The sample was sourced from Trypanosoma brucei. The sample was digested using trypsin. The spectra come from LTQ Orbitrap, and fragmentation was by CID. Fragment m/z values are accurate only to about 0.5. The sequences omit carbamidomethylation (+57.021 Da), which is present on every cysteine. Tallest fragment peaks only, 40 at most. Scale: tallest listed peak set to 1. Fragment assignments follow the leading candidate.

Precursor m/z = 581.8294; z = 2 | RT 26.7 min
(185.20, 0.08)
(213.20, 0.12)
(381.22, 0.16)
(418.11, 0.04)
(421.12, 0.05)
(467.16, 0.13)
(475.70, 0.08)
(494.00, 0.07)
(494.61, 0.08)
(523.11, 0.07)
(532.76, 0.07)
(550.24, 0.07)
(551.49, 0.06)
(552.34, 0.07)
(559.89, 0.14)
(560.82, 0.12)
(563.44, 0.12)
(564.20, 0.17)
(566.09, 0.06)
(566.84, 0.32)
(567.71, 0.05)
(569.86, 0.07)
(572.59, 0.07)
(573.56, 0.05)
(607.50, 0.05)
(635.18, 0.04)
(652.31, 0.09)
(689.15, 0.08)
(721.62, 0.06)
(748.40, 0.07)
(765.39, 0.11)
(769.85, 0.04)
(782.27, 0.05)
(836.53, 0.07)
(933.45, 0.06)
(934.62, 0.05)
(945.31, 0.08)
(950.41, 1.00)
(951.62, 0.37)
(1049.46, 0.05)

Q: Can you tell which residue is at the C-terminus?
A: That is lysine (K).

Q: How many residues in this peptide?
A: Length: 10 residues.

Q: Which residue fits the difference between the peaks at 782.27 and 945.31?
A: Gap 163.04: tyrosine (Y), residue mass 163.06.

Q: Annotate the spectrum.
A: 381.22 y3 | 607.50 y5 | 721.62 y6 | 836.53 y7 | 950.41 y8 | 475.70 y8^2+ | 1049.46 y9 | 213.20 b2 | 782.27 b7 | 945.31 b8 | 933.45 y8-17 | 652.31 b6-17 | 765.39 b7-17 | 185.20 a2

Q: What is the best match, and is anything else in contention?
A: IVNDNILYAK, probability 99%